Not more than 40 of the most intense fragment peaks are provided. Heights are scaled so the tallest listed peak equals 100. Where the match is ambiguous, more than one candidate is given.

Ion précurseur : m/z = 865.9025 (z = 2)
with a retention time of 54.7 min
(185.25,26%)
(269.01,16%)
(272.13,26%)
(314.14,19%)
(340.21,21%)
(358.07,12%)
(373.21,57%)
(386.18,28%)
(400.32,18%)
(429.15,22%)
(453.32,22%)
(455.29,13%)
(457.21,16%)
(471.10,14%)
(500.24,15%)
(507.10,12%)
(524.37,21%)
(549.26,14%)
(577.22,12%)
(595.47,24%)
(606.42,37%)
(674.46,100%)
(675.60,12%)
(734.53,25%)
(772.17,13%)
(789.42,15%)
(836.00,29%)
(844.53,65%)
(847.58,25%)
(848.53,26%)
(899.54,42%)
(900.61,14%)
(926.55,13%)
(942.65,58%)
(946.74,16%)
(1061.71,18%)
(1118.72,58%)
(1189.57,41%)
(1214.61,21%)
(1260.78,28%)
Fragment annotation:
  674.46 y6
  942.65 y8
  373.21 y3
  606.42 b11(2+)
  314.14 b4
  457.21 b5-NH3
  789.42 b7
  772.17 b7-NH3
  675.60 y6 13C
  577.22 y5
Peptide candidates: {"AAGNC[Carbamidomethyl]WEPK[Carbamyl]PGFPEK": "long shot, 35%"}
Neutral mass: 1729.790 Da

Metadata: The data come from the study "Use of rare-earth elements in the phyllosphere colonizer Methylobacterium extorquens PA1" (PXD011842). Sample organism: Methylorubrum extorquens PA1. Recorded for this sample: strain: PA1; material: bacterial cells. Peptides were produced with trypsin as the protease. MS2 spectra: HCD, acquired on Orbitrap Fusion. MS2 resolution: low (0.5 m/z tolerance).